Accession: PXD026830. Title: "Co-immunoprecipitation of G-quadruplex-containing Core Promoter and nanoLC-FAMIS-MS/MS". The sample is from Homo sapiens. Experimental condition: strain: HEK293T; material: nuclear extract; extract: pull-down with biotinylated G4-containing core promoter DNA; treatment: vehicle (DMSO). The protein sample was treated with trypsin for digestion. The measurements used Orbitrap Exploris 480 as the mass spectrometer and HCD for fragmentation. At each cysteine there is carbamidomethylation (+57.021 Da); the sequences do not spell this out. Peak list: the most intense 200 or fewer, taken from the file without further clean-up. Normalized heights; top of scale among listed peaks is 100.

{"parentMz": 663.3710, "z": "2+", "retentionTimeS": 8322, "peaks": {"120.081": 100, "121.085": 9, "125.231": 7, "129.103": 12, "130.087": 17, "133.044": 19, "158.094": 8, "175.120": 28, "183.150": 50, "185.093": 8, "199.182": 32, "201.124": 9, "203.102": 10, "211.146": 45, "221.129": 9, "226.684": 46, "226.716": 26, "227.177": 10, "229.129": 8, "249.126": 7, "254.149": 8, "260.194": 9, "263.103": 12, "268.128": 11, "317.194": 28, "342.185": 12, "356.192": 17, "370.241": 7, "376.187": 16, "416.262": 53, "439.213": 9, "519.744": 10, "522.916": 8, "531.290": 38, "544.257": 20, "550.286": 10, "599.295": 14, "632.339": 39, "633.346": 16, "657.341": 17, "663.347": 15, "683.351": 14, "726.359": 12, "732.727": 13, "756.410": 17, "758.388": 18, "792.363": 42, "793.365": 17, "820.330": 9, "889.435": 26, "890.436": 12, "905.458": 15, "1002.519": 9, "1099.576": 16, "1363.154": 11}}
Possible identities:
1. ILPLMTIGMHLS (confidence 0.99)
Mods: none | Molecular formula: C60H104N14O15S2 | Calculated monoisotopic mass: 1324.7247 Da | Share of listed intensity explained: 18% | Species: Homo sapiens | Peptide ends: one end was not made by the enzyme
Fragment annotation: y3 = 356.192 | y5 = 544.257 | y6 = 657.341 | y7 = 758.388 | y8 = 889.435 | y9 = 1002.519 | y10 = 1099.576 | y10^2 = 550.286 | b2 = 227.177 | y2-H2O = 201.124 | a2 = 199.182 | y8+i = 890.436